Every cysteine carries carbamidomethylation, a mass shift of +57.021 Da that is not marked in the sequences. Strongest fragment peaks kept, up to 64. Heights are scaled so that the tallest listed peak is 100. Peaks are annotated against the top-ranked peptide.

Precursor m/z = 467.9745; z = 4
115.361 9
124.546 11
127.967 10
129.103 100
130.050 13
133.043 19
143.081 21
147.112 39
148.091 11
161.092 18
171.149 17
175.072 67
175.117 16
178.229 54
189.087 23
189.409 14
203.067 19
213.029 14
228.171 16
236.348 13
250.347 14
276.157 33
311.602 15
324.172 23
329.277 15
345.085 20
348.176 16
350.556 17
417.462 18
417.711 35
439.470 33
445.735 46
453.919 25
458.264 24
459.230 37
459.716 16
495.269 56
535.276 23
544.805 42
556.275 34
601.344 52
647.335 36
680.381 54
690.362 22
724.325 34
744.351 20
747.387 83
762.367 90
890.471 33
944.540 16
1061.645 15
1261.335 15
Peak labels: y1 at 147.11, y2 at 276.16, y6 at 647.34, y6++ at 324.17, y7 at 762.37, y8 at 890.47, y8++ at 445.74, y9++ at 495.27, y10++ at 544.81, y11++ at 601.34, y13++ at 680.38, y13+++ at 453.92, y15+++ at 556.28, y15++++ at 417.46, b2 at 203.07, y1-H2O at 129.10, y7-H2O at 744.35, b3-H2O at 345.09, b14-NH3++ at 724.33, a2 at 175.07, int. VK at 228.17, C(cam) immonium at 133.04, y15++++ M+1 at 417.71
Likeliest peptide: DSCM(ox)GTLVVKN(deam)GGKEEK (confidence 0.99)
Mass error: +1.8 ppm; Backbone bonds with an ion: 10 of 16; Source protein: Complement C3 (C3, Q2UVX4); Organism: Bos taurus; Order taken from the database: D1-S2, C3-M4, G5-T6, G12-E15

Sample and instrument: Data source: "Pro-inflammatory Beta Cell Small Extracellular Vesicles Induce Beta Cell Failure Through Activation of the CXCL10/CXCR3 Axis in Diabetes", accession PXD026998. The specimen is from Mus musculus. Digestion of the proteins employed trypsin. MS instrument: Orbitrap Fusion Lumos | fragmentation: HCD.